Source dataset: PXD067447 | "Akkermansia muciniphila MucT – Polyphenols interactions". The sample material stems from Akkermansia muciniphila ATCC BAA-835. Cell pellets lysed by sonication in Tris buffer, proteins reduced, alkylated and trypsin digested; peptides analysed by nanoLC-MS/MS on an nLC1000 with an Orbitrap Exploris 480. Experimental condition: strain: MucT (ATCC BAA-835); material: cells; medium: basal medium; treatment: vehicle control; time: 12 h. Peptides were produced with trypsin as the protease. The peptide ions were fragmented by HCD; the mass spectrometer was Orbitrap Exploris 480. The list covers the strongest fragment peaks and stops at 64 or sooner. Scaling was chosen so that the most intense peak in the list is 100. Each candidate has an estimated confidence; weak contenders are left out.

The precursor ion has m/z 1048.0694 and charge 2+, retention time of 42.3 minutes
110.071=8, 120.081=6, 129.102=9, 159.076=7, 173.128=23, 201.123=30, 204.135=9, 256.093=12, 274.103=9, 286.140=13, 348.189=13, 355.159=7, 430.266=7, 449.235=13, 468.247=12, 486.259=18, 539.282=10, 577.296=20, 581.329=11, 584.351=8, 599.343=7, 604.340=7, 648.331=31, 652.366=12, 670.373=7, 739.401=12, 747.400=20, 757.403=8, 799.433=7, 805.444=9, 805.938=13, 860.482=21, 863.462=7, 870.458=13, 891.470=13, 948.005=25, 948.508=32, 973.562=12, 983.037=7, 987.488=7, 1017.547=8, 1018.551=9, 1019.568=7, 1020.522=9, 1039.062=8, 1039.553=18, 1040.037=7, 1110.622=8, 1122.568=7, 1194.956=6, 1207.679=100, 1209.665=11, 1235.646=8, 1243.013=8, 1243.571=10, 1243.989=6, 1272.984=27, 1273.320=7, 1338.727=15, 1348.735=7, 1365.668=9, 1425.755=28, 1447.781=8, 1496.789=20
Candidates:
1) TVIGDLASMPHLLVAGATGSGK	99%
Modifications: none; Elemental formula: C91H155N25O29S; Error: +4.7 ppm; Share of listed intensity explained: 74%; Cleavages seen: 16 of 21; Organism: Akkermansia muciniphila
Ion assignments: 110.07 is imm(H) | 129.10 is y1-H2O | 159.08 is int AS | 173.13 is a2 | 201.12 is b2 | 204.14 is y2 | 286.14 is int IGD | 348.19 is y4 | 449.24 is y5 | 468.25 is b5-H2O | 486.26 is b5 | 577.30 is y7 | 581.33 is b6-H2O | 599.34 is b6 | 604.34 is y13++ | 648.33 is y8 | 652.37 is b7-H2O | 670.37 is b7 | 739.40 is b8-H2O | 747.40 is y9 | 757.40 is b8 | 805.44 is y17++ | 805.94 is y17++ iso1 | 860.48 is y10 | 891.47 is y19++ | 948.01 is y20++ | 948.51 is y20++ iso1 | 973.56 is y11 | 1039.06 is precursor-H2O++ | 1039.55 is precursor-NH3++ | 1110.62 is y12 | 1122.57 is b11 | 1207.68 is y13 | 1235.65 is b12 | 1338.73 is y14 | 1348.74 is b13 | 1425.76 is y15 | 1447.78 is b14 | 1496.79 is y16